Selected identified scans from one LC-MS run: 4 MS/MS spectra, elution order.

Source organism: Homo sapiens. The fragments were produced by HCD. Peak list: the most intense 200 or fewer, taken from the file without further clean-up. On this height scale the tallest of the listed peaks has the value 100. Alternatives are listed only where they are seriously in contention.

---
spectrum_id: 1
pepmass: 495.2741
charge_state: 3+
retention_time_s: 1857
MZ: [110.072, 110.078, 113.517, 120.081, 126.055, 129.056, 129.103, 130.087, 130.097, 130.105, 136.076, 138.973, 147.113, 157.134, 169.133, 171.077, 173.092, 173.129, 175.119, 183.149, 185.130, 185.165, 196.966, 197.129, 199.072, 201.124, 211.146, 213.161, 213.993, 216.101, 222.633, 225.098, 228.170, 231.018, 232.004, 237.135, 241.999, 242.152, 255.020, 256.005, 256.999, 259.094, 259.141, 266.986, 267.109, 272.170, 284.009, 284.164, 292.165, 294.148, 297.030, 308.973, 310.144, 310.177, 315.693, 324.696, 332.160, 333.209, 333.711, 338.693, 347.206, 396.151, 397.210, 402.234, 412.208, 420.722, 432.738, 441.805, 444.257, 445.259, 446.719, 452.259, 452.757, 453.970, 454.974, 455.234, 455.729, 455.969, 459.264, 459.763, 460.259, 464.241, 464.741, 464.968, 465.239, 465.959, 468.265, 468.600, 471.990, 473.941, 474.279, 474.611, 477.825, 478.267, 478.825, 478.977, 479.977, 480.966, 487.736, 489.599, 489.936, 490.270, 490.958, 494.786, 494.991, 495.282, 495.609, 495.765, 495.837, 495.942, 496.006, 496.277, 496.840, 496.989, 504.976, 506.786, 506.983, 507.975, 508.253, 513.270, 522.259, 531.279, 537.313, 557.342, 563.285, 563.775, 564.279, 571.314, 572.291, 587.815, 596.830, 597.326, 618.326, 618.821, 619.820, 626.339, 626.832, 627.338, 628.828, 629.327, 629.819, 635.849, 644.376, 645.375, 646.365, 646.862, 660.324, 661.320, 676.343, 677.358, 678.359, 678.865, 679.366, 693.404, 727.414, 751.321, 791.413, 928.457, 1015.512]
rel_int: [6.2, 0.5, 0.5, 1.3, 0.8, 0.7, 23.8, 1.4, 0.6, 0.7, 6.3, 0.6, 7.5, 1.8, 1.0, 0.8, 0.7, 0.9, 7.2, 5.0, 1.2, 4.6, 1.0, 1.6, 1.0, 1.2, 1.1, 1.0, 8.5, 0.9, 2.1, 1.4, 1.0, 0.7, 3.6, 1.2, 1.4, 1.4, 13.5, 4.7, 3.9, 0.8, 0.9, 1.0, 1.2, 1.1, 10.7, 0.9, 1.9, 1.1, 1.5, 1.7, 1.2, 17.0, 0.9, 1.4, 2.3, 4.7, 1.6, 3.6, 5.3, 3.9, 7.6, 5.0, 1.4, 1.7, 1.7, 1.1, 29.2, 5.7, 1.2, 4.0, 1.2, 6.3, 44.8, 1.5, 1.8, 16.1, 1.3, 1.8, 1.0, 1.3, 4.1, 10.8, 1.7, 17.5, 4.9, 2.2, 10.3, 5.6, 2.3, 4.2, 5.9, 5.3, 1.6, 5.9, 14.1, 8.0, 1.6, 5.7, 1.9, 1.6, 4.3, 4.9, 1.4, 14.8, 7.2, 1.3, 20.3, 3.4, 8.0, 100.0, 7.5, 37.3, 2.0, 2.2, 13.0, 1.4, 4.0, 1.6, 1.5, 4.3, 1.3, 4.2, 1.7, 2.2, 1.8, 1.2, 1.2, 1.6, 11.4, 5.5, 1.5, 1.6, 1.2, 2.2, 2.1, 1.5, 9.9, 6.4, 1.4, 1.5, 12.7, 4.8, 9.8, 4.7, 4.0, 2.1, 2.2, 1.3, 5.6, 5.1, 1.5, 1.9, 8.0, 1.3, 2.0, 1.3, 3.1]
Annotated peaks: immonium H at 110.072, y1+ at 175.119, b2-NH3+ at 211.146, y4++ at 222.633, b2+ at 228.170, y2-NH3+ at 259.141, b6-NH3++ at 338.693, y3+ at 347.206, b7-NH3++ at 412.208, b7++ at 420.722, y8-CH4SO++ at 432.738, y4+ at 444.257, y4+ M+1 at 445.259, b8-H2O++ at 455.234, b8-NH3++ at 455.729, b8++ at 464.241, y8++ at 464.741, y8++ M+1 at 465.239, precursor-CH4SO+++ at 473.941, precursor-CH4SO+++ M+1 at 474.279, precursor-NH3+++ at 489.599, precursor-NH3+++ M+1 at 489.936, precursor-NH3+++ M+2 at 490.270, y9++ at 508.253, y5+ at 557.342, y10-H2O++ at 563.285, y10-NH3++ at 563.775, y10-NH3++ M+1 at 564.279, y10++ at 572.291, y11-CH4SO++ at 596.830, y11-CH4SO++ M+1 at 597.326, y11++ at 628.828, y11++ M+1 at 629.327, y6+ at 644.376, y6+ M+1 at 645.375, y12-CH4SO++ at 646.365, y12-CH4SO++ M+1 at 646.862, y12++ at 678.359, y12++ M+1 at 678.865, y12++ M+2 at 679.366, b6+ at 693.404, y7-CH4SO+ at 727.414, y7+ at 791.413, y8+ at 928.457, y9+ at 1015.512
Leading candidate: KVLQSHM[Oxidation]SLPATR
Confidence: 99%
Runners-up: nothing close
Modified residues: oxidation on M7
Observed mass: 1482.800 Da

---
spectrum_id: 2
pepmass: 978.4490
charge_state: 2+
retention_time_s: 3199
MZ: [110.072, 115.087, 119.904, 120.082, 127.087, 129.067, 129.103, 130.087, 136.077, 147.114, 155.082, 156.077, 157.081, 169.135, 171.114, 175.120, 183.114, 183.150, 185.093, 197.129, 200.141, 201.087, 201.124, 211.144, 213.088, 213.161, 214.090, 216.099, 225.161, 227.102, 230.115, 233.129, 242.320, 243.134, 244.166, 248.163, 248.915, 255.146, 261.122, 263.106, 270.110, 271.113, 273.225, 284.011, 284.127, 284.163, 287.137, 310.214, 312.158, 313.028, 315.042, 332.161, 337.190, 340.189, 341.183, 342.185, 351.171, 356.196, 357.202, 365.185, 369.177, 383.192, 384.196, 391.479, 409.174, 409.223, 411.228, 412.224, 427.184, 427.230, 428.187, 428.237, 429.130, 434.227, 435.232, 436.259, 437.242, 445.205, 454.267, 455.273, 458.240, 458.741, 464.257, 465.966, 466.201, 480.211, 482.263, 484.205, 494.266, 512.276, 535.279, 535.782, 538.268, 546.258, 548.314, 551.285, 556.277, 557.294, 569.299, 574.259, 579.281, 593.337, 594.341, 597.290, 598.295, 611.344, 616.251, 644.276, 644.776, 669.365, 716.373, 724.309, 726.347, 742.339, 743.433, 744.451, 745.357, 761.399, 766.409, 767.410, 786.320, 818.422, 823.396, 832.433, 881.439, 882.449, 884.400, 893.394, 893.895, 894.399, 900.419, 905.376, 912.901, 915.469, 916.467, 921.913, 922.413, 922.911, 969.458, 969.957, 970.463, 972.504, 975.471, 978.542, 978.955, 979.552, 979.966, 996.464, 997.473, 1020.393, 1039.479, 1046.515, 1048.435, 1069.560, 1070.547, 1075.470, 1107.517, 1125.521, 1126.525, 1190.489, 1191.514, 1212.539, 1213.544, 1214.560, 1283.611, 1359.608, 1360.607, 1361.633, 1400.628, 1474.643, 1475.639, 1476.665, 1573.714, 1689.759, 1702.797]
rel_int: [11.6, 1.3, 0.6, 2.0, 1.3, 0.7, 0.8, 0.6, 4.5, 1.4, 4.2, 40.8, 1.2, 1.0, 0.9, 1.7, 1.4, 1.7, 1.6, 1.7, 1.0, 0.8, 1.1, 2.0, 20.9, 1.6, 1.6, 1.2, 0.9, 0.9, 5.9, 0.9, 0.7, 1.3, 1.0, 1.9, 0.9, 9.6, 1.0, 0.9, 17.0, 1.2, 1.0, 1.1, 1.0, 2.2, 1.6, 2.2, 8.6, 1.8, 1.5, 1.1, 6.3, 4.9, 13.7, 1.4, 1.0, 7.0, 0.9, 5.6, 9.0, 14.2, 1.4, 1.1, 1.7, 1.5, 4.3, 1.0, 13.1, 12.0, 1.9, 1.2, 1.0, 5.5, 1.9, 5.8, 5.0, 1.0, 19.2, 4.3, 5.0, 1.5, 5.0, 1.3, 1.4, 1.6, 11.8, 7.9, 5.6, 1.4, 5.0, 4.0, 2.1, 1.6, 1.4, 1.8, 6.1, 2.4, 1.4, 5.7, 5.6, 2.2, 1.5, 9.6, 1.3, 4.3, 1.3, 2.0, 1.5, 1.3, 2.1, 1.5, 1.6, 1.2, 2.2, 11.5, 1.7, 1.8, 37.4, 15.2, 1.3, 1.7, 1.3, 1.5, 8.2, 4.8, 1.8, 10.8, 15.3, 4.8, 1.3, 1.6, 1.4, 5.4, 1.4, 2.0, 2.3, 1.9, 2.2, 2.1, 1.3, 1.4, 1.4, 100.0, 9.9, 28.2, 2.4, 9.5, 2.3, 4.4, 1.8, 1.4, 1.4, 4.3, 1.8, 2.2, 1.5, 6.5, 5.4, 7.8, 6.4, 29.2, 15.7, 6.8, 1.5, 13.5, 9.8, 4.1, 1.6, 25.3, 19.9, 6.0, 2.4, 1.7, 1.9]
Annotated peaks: immonium H at 110.072, immonium F at 120.082, internal GP-CO at 127.087, internal GP at 155.082, y1+ at 156.077, y1+ M+1 at 157.081, b2+ at 171.114, internal TV-H2O at 183.114, internal PL-CO at 183.150, internal PD-CO at 185.093, internal EA at 201.087, internal TV at 201.124, internal PL at 211.144, internal PD at 213.088, internal PD M+1 at 214.090, internal LE at 243.134, y2+ at 255.146, internal DF at 263.106, internal GPD at 270.110, internal GPD M+1 at 271.113, internal PDV at 312.158, internal PLE at 340.189, y3+ at 356.196, y3+ M+1 at 357.202, b4-H2O+ at 365.185, internal GPDV at 369.177, b4+ at 383.192, b4+ M+1 at 384.196, y4-H2O+ at 409.223, internal PLEA at 411.228, internal PDVD at 427.184, y4+ at 427.230, internal PDVD M+1 at 428.187, y4+ M+1 at 428.237, a5+ at 454.267, a5+ M+1 at 455.273, b5-H2O+ at 464.257, b5+ at 482.263, internal PLEAT at 512.276, y5-H2O+ at 538.268, y5+ at 556.277, a6+ at 569.299, b6-H2O+ at 579.281, b6+ at 597.290, b6+ M+1 at 598.295, internal PLEATV at 611.344, y6+ at 669.365, b7-H2O+ at 726.347, y7+ at 766.409, y7+ M+1 at 767.410, y8+ at 881.439, y8+ M+1 at 882.449, y16-H2O++ at 884.400, y16++ at 893.394, y16++ M+1 at 893.895, y16++ M+2 at 894.399, y17-H2O++ at 912.901, y17++ at 921.913, y17++ M+1 at 922.413, y17++ M+2 at 922.911, precursor-H2O++ at 969.458, precursor-H2O++ M+1 at 969.957, precursor-H2O++ M+2 at 970.463, y9+ at 996.464, y9+ M+1 at 997.473, b10+ at 1075.470, y10-H2O+ at 1107.517, y10+ at 1125.521, y10+ M+1 at 1126.525, b11+ at 1190.489, y11+ at 1212.539, y11+ M+1 at 1213.544, y12+ at 1359.608, y12+ M+1 at 1360.607, b13+ at 1400.628, y13+ at 1474.643, y13+ M+1 at 1475.639, y14+ at 1573.714
Leading candidate: LGPDVDFSEDDPLEATVH
Confidence: 99%
Runners-up: nothing close
Modified residues: none
Observed mass: 1954.883 Da

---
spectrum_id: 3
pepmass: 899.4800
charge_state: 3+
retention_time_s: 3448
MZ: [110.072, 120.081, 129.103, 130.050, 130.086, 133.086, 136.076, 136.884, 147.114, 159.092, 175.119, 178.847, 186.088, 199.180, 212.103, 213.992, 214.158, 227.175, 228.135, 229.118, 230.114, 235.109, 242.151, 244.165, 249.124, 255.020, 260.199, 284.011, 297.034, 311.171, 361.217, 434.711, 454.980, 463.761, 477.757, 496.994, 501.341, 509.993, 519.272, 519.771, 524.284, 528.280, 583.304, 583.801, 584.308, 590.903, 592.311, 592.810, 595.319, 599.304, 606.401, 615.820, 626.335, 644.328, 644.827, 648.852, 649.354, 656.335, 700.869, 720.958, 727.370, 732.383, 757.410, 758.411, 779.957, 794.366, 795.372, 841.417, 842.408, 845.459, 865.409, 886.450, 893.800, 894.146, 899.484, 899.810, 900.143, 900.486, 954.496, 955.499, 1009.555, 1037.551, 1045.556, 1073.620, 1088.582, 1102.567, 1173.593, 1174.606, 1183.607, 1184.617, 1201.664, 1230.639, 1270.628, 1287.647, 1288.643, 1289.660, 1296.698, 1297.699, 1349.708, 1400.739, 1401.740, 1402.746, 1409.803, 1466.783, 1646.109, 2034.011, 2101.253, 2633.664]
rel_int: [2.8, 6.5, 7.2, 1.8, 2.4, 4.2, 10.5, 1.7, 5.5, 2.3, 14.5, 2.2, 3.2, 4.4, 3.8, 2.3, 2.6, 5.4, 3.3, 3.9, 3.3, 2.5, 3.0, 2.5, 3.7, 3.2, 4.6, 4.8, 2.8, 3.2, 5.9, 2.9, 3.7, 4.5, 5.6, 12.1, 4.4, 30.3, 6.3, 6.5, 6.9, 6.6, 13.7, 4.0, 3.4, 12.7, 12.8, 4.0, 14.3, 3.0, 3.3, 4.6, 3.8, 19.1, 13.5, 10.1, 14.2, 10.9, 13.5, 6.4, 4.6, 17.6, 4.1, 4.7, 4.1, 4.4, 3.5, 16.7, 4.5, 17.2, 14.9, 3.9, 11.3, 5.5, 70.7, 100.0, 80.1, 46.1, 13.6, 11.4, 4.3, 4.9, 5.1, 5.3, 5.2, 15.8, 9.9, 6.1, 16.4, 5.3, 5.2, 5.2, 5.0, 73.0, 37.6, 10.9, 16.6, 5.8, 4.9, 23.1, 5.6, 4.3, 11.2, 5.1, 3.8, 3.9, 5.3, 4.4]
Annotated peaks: immonium H at 110.072, b2-NH3++ at 120.081, immonium Y at 136.076, y1+ at 175.119, internal AN at 186.088, internal LI-CO at 199.180, internal TQ-H2O at 212.103, internal LI at 227.175, internal NL at 228.135, internal TQ at 230.114, b4-NH3++ at 235.109, internal QL at 242.151, y3+ at 361.217, b9++ at 477.757, b10-H2O++ at 519.272, b10-NH3++ at 519.771, y4+ at 524.284, b10++ at 528.280, b11-H2O++ at 583.304, b11-H2O++ M+1 at 583.801, b11++ at 592.311, b11++ M+1 at 592.810, y5+ at 595.319, y11++ at 615.820, y12++ at 644.328, y12++ M+1 at 644.827, b12++ at 648.852, b12++ M+1 at 649.354, b6+ at 656.335, y13++ at 700.869, b7+ at 727.370, y6+ at 732.383, y14++ at 757.410, b8+ at 841.417, y7+ at 845.459, precursor-NH3+++ at 893.800, b9+ at 954.496, b9+ M+1 at 955.499, b10-H2O+ at 1037.551, y9+ at 1102.567, y10+ at 1173.593, y10+ M+1 at 1174.606, b11+ at 1183.607, b11+ M+1 at 1184.617, y11+ at 1230.639, y12-NH3+ at 1270.628, y12+ at 1287.647, y12+ M+1 at 1288.643, b12+ at 1296.698, b12+ M+1 at 1297.699, y13+ at 1400.739, y13+ M+1 at 1401.740, y13+ M+2 at 1402.746, b13+ at 1409.803, b14+ at 1466.783
Leading candidate: VRDDAVANLTQLIGGAQELHAYSVR
Confidence: 99%
Runners-up: nothing close
Modified residues: none
Observed mass: 2695.418 Da

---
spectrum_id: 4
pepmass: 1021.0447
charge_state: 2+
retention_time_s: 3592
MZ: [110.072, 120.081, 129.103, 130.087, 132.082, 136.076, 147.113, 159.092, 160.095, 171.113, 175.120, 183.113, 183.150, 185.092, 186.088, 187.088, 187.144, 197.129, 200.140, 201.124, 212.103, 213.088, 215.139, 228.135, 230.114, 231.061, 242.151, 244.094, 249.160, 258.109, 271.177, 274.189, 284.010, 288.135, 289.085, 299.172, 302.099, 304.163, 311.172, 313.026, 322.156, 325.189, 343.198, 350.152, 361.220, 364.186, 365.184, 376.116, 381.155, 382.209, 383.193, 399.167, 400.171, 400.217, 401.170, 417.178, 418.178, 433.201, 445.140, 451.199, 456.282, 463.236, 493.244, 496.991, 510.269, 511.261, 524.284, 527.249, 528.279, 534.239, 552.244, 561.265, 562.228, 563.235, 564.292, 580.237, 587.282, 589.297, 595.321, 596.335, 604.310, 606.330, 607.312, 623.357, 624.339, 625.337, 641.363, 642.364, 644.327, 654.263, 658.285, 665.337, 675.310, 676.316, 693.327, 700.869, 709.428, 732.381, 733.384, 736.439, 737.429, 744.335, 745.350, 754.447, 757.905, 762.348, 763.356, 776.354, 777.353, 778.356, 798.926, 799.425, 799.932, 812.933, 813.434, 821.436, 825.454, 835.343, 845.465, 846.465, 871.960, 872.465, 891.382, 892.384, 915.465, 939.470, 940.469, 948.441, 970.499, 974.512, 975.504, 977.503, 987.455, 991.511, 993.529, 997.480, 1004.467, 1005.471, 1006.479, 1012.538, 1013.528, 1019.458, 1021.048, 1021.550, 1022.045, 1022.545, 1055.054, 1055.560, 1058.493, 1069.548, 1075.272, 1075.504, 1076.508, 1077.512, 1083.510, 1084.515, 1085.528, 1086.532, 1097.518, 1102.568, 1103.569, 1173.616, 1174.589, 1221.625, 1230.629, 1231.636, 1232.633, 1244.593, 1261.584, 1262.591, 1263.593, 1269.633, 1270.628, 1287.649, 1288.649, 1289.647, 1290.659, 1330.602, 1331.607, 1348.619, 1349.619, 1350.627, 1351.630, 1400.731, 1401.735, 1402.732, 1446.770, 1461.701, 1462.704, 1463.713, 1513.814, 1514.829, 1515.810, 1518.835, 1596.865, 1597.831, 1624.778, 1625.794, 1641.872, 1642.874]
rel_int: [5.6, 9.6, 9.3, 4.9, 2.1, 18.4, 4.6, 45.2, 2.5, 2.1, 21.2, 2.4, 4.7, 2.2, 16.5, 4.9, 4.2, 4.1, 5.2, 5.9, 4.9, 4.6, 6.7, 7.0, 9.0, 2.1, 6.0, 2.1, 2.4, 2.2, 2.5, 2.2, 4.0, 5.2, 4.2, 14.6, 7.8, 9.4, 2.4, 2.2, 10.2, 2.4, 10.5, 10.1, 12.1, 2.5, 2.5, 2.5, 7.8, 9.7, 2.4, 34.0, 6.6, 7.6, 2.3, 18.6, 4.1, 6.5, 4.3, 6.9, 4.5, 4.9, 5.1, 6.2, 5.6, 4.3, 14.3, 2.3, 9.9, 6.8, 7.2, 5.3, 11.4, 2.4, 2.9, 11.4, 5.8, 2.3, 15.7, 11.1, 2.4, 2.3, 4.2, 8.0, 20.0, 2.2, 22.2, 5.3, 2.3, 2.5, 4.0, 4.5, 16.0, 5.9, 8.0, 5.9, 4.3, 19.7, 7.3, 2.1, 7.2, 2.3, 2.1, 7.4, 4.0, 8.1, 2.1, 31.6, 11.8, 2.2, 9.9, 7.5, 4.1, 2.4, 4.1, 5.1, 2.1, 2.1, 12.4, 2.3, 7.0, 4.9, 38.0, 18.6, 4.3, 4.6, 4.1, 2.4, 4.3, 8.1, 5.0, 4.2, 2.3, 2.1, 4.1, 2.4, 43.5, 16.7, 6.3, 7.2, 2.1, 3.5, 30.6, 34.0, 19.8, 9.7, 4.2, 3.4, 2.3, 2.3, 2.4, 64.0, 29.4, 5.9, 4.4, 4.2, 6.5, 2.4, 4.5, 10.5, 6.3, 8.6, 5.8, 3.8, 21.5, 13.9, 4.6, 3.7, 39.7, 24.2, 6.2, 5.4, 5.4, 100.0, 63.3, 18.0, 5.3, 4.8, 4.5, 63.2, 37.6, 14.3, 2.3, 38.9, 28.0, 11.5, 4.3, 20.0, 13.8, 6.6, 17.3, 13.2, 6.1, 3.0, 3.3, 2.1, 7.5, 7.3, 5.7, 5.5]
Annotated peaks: immonium H at 110.072, immonium Y at 136.076, internal IG at 171.113, y1+ at 175.120, b2+ at 186.088, internal LT-CO at 187.144, internal LT-H2O at 197.129, internal NL-CO at 200.140, internal TQ-H2O at 212.103, internal LT at 215.139, internal NL at 228.135, internal TQ at 230.114, internal QL at 242.151, internal QE at 258.109, a3+ at 271.177, y2+ at 274.189, b3+ at 299.172, internal LTQ-H2O at 325.189, internal LTQ at 343.198, y3+ at 361.220, b4-H2O+ at 382.209, b4-NH3+ at 383.193, b4+ at 400.217, internal LTQL at 456.282, b5-H2O+ at 510.269, y4+ at 524.284, b5+ at 528.279, y5+ at 595.321, b6-H2O+ at 623.357, b6-NH3+ at 624.339, b6-NH3+ M+1 at 625.337, b6+ at 641.363, b6+ M+1 at 642.364, y12++ at 644.327, y13++ at 700.869, y6+ at 732.381, y6+ M+1 at 733.384, b7-H2O+ at 736.439, b7+ at 754.447, y15-NH3++ at 812.933, y15-NH3++ M+1 at 813.434, y15++ at 821.436, y7+ at 845.465, y7+ M+1 at 846.465, y16++ at 871.960, y16++ M+1 at 872.465, y8+ at 974.512, precursor-NH3++ at 1012.538, precursor++ at 1021.048, precursor++ M+1 at 1021.550, precursor++ M+2 at 1022.045, precursor++ M+3 at 1022.545, y9+ at 1102.568, y9+ M+1 at 1103.569, y11+ at 1230.629, y11+ M+1 at 1231.636, y11+ M+2 at 1232.633, y12-H2O+ at 1269.633, y12-NH3+ at 1270.628, y12+ at 1287.649, y12+ M+1 at 1288.649, y12+ M+2 at 1289.647, y12+ M+3 at 1290.659, y13+ at 1400.731, y13+ M+1 at 1401.735, y13+ M+2 at 1402.732, b14+ at 1446.770, y14+ at 1513.814, y14+ M+1 at 1514.829, y15+ at 1641.872, y15+ M+1 at 1642.874
Leading candidate: ANLTQLIGGAQELHAYSVR
Confidence: 99%
Runners-up: nothing close
Modified residues: none
Observed mass: 2040.075 Da